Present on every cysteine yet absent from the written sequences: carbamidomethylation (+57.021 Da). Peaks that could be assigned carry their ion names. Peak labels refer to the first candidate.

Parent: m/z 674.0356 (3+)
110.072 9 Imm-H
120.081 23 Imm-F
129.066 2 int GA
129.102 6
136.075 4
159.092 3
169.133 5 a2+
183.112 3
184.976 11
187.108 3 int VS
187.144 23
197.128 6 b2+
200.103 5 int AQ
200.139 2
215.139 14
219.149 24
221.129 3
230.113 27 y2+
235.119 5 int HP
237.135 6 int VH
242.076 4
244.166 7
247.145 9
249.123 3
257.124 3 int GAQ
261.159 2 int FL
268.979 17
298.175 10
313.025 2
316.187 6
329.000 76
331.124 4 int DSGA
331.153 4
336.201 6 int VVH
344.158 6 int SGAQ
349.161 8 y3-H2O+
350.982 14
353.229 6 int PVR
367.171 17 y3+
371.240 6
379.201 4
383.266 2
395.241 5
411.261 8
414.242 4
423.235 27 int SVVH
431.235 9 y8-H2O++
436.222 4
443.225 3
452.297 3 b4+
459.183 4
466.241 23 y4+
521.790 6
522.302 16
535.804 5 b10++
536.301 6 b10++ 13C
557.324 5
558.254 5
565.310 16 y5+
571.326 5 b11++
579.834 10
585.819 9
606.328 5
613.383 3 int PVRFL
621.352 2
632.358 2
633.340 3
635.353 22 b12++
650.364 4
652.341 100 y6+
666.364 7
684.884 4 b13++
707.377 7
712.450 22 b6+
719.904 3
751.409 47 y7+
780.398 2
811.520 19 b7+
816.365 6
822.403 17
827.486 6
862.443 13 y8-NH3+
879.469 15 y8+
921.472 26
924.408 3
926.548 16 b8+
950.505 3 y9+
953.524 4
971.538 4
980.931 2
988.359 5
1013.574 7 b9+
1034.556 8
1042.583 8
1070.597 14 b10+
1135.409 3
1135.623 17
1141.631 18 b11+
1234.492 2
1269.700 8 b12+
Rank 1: VPVRFLVDSGAQVSVVHPN - high
Chemical formula: C91H146N26O26 | Precursor error: -2.6 ppm | Explained intensity: 54% | Source protein: Retroviral-like aspartic protease 1 (ASPRV1, Q53RT3) | Residues: 205-223 | Taxon: Homo sapiens

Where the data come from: Origin (species): Homo sapiens. The technique used to fragment the peptides was HCD.